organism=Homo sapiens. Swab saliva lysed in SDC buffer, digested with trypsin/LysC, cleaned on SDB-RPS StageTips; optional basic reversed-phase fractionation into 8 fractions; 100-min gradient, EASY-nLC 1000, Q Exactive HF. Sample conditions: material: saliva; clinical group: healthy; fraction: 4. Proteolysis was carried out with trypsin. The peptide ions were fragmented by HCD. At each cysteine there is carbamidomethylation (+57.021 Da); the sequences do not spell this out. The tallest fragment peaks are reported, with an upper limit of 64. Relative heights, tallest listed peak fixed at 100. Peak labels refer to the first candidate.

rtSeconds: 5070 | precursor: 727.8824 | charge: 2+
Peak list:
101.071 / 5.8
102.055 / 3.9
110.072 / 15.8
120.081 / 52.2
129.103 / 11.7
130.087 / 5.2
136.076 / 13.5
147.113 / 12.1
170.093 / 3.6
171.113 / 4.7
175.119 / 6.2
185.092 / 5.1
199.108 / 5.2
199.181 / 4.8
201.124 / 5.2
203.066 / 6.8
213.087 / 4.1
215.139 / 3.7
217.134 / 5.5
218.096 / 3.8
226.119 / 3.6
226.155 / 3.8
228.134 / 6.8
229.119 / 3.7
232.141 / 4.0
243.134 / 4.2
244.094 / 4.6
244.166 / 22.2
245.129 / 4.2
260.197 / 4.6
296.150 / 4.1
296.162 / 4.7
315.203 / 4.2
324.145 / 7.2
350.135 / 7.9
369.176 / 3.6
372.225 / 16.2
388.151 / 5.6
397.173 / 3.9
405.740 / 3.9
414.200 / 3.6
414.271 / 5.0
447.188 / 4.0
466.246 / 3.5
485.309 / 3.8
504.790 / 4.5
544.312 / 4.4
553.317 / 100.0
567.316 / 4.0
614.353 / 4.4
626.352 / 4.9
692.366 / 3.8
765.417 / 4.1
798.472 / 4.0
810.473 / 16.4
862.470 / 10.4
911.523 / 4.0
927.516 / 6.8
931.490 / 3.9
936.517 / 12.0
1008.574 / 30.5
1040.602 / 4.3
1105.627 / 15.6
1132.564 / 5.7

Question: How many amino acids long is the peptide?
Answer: The peptide is 14 residues long.

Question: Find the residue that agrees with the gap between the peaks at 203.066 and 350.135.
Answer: Taking the difference yields 147.069, in agreement with phenylalanine (F), residue mass 147.068.

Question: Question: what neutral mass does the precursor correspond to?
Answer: 1453.750 Da [(m/z − 1.00728) × 2].

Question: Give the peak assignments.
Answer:
* 147.113 = y1
* 244.166 = y2
* 315.203 = y3
* 414.271 = y4
* 614.353 = y6
* 810.473 = y8
* 405.740 = y8++
* 911.523 = y9
* 1008.574 = y10
* 504.790 = y10++
* 1105.627 = y11
* 553.317 = y11++
* 203.066 = b2
* 350.135 = b3
* 447.188 = b4
* 129.103 = y1-H2O
* 130.087 = y1-NH3
* 226.155 = y2-H2O
* 544.312 = y11-H2O++
* 171.113 = internal VA
* 199.108 = internal PT
* 201.124 = internal EV-CO
* 217.134 = internal FP-CO
* 229.119 = internal EV
* 245.129 = internal FP
* 296.162 = internal PPT
* 567.316 = internal PVAEVA
* 102.055 = Imm-E
* 120.081 = Imm-F

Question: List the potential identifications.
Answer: SDFPPTPVAEVAPK (99%)

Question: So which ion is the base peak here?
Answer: m/z 553.317 is identified as y11++, representing the last 11 residues (PPTPVAEVAPK), charge 2+.